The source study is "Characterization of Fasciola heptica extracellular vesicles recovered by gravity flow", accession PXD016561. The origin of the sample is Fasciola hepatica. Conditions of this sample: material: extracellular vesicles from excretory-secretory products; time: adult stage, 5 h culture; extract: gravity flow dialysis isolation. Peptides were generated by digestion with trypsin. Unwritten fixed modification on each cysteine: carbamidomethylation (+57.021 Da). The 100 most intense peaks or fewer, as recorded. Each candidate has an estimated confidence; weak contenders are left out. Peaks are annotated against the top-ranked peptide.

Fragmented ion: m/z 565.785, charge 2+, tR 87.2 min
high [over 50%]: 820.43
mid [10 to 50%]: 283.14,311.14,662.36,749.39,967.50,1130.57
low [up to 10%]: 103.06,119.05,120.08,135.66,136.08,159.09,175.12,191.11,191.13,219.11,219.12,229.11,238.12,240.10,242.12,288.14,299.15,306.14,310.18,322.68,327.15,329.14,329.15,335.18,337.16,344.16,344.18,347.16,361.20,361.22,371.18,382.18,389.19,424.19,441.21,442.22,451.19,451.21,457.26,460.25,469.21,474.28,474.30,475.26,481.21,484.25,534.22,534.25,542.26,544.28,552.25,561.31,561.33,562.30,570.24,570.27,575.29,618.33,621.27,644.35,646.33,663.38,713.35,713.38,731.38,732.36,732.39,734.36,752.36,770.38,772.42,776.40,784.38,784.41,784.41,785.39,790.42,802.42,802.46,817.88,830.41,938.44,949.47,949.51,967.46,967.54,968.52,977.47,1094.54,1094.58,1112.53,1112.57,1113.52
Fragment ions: 120.08 -> imm. F, 136.08 -> imm. Y, 175.12 -> y1, 283.14 -> a2, 311.14 -> b2, 322.68 -> y5-18^2+, 344.18 -> y2-17, 361.20 -> y2, 382.18 -> b3, 457.26 -> y3-17, 469.21 -> b4, 474.28 -> y3, 484.25 -> y8^2+, 544.28 -> y4-17, 552.25 -> b5-18, 561.31 -> y4, 644.35 -> y5-18, 662.36 -> y5, 731.38 -> y6-18, 732.36 -> y6-17, 749.39 -> y6, 752.36 -> b7-18, 770.38 -> b7, 802.42 -> y7-18, 820.43 -> y7, 938.44 -> b8-18, 949.47 -> y8-18, 967.50 -> y8, 1130.57 -> p
What it could be: {"YFASTSLWR": "almost certain, 99%"}
Mods: none; Calculated monoisotopic mass: 1129.5556 Da; Explained intensity: 88%; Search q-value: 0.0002; Protein: ATP-binding cassette sub-family D member 4 (D915_008838, A0A4E0R2E0); Position in protein: 246-254; Organism: Fasciola hepatica; Precursor neutral mass: 1129.555 Da; Residues whose order the peaks leave open: none